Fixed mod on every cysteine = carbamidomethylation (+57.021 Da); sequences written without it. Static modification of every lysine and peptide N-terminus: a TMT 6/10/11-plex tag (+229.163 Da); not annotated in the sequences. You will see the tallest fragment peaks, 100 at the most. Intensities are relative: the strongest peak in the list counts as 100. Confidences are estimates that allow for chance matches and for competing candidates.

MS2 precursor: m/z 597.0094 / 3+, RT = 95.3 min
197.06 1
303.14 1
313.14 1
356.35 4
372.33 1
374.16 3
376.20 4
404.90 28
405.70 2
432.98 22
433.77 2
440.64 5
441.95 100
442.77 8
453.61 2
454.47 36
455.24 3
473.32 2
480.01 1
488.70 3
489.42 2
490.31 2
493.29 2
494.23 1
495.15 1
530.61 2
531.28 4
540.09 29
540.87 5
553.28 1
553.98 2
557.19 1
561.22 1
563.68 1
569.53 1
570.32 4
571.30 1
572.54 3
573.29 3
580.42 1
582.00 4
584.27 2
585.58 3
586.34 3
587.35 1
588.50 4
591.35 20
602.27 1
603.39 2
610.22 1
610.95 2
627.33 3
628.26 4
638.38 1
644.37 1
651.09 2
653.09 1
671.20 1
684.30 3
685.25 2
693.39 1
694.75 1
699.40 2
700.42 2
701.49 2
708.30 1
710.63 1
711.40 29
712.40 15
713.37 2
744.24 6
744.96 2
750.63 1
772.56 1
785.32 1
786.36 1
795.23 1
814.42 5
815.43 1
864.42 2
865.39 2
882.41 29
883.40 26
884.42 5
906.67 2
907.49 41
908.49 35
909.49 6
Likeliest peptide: AAPELPVPTGGPAVGAR
Certainty: 99%
Mods: only the fixed ones | Formula: C77[13C]4H134N21[15N]O23 | Calculated mass: 1788.0097 Da | Source protein: V-type proton ATPase subunit B, brain isoform (ATP6V1B2, P21281) | Protein's organism: Homo sapiens | Neutral mass: 1788.006 Da | Order not shown by the fragments: A1-L5, P8-T9, P12-R17
Peak assignments:
ion	m/z
y6	570.32
y7	627.33
y8	684.30
y10	882.41
y10++	441.95
y12++	540.09
b5	711.40
b6++	404.90
b7	907.49
b7++	454.47
b10++	582.00
y10-H2O++	432.98
parent-H2O+++	591.35
y6 13C	571.30
y8 13C	685.25
b5 13C	712.40

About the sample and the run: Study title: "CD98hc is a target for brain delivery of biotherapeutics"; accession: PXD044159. Origin (species): Homo sapiens. Digest: trypsin. MS2 spectra: CID, acquired on Orbitrap Fusion. The fragment scans are low resolution (about ±0.5 m/z).